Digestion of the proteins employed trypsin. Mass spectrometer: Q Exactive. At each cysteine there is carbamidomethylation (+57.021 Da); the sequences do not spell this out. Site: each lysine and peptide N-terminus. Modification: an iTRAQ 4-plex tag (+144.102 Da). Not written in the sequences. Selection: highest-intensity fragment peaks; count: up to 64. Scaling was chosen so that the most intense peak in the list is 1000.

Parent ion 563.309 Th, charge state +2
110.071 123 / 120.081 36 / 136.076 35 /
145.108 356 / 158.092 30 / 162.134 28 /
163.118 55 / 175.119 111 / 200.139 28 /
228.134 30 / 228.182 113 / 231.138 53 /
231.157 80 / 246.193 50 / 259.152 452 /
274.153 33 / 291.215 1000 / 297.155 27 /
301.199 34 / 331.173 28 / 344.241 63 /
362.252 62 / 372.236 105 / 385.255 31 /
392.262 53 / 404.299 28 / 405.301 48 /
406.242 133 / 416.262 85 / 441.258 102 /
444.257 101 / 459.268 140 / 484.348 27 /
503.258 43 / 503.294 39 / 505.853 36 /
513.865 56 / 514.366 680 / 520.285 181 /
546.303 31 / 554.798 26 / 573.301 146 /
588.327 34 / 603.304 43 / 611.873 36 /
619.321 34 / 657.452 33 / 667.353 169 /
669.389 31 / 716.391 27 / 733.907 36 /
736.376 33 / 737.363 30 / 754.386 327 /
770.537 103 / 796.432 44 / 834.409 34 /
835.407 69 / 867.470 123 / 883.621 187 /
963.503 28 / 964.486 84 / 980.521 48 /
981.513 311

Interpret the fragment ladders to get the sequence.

With a charge of 2+, the precursor at m/z 563.309 amounts to 1124.603 Da as a neutral molecule.

y series, read from the C-terminus, beginning at water plus a proton (19.018):
y1 291.215: +272.197 = K(+144.10)
y2 406.242: +115.027 = D
y3 520.285: +114.043 = N
y4 667.353: +147.068 = F
y5 754.386: +87.033 = S
y6 867.470: +113.084 = L/I
The gap from the last y ion to the whole peptide (MH+) is 258.14, which corresponds to N with the terminal +144.10

b ions in order from the N-terminus, measured from a proton (1.007):
b1 259.152: +258.145 = N with the terminal +144.10
b2 372.236: +113.084 = L/I
b3 459.268: +87.032 = S
b ion 835.407: +376.139 = a stretch of undetermined residues
What remains between the final b ion and the whole peptide (MH+, less water)? 272.19 = K(+144.10)

Calculated mass 1124.607 Da; matched peptide NISFNDK. The mass differences alone cannot distinguish L from I.

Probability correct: 0.99
Annotation:
mz,ion
120.081,F immonium
145.108,cleaved tag
231.157,a1
259.152,b1
291.215,y1
344.241,a2
372.236,b2
406.242,y2
441.258,b3-H2O
459.268,b3
503.258,y3-NH3
520.285,y3
554.798,prec-NH3 2+
588.327,b4-H2O
667.353,y4
736.376,y5-H2O
737.363,y5-NH3
754.386,y5
835.407,b6
867.470,y6